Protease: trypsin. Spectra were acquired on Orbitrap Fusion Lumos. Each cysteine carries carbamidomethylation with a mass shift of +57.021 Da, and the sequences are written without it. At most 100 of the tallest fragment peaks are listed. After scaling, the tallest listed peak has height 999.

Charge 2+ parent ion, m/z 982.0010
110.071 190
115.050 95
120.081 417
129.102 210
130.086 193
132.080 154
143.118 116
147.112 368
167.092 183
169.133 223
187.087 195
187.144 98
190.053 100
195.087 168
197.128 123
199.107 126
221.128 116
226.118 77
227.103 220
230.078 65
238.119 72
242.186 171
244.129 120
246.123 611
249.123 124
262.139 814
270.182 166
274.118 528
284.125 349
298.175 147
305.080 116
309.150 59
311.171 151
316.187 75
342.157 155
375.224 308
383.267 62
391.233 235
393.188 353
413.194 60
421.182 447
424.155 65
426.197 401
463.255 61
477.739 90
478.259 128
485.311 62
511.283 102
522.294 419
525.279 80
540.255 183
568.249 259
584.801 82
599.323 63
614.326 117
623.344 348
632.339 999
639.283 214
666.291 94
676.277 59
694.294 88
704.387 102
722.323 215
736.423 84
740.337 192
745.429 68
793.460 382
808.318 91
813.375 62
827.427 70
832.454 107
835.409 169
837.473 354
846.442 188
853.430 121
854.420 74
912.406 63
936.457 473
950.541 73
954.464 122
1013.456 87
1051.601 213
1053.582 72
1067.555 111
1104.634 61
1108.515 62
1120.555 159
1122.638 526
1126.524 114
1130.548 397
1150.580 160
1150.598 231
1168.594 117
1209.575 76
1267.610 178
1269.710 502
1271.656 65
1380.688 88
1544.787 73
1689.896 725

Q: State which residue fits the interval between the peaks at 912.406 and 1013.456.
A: Peak-to-peak difference 101.050; matches threonine (T), residue mass 101.048.

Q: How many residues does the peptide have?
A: Peptide length = 17 residues.

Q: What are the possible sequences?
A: SWPEGHFATITLTFIDK
Confidence: 0.99
Other candidates: none

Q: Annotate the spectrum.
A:
ion	m/z
imm(H)	110.071
imm(F)	120.081
y1-H2O	129.102
y1-NH3	130.086
y1	147.112
y2-H2O	244.129
a2	246.123
y2	262.139
b2	274.118
internal PEG	284.125
internal TIT-H2O	298.175
internal TIT	316.187
internal GHF	342.157
y3	375.224
internal GHFA	413.194
internal PEGH	421.182
internal TLTF	463.255
y4	522.294
internal PEGHF	568.249
y5	623.344
b6-H2O	676.277
b6	694.294
y6	736.423
y7	837.473
b8	912.406
b9	1013.456
y9	1051.601
y10-H2O	1104.634
b10-H2O	1108.515
y10	1122.638
b10	1126.524
b11-H2O	1209.575
y11	1269.710
y15	1689.896

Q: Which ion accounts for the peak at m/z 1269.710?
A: m/z 1269.710 represents y11, namely the last 11 residues (FATITLTFIDK), charge 1+.

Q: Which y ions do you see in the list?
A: y1, y2, y3, y4, y5, y6, y7, y9, y10, y11 and y15.